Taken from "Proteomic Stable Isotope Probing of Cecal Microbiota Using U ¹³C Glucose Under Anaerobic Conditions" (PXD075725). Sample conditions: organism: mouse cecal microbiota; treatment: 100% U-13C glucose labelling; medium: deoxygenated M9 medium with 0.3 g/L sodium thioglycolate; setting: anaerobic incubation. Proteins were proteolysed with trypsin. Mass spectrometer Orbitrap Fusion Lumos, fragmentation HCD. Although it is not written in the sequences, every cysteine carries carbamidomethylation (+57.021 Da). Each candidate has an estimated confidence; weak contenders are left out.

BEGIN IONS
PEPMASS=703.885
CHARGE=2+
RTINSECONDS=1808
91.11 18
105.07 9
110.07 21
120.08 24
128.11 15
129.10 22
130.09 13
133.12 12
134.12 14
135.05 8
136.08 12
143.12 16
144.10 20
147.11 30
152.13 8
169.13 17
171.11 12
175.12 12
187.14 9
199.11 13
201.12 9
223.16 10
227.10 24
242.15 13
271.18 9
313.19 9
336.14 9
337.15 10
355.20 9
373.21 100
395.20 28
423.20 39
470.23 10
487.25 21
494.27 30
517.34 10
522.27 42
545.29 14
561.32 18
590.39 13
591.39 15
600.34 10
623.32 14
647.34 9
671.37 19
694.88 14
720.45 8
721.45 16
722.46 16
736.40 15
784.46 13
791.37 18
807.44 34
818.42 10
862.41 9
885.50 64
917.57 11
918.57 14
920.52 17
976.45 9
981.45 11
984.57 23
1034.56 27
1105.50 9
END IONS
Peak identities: 147.11 (y1 +K), 373.21 (y3 +PE), 487.25 (y4 +N), 600.34 (y5 +L), 671.37 (y6 +A), 784.46 (y7 +L), 885.50 (y8 +T), 984.57 (y9 +V), 561.32 (y10++ +H), 647.34 (y12++ +GD), 171.11 (b2 +LG), 423.20 (b4 +DH), 522.27 (b5 +V), 623.32 (b6 +T), 736.40 (b7 +L), 807.44 (b8 +A), 920.52 (b9 +L), 1034.56 (b10 +N), 129.10 (y1-H2O), 130.09 (y1-NH3), 355.20 (y3-H2O), 470.23 (y4-NH3), 143.12 (a2), 395.20 (a4), 494.27 (a5), 694.88 (prec-H2O++), 199.11 (int(PE-CO)), 201.12 (int(VT)), 227.10 (int(PE)), 110.07 (Imm-H)
Candidate: LGDHVTLALNPEK
Certainty: 99%
Also possible: none in contention
Formula: C62H103N17O20
Monoisotopic mass: 1405.7565 Da
Measured neutral mass: 1405.755 Da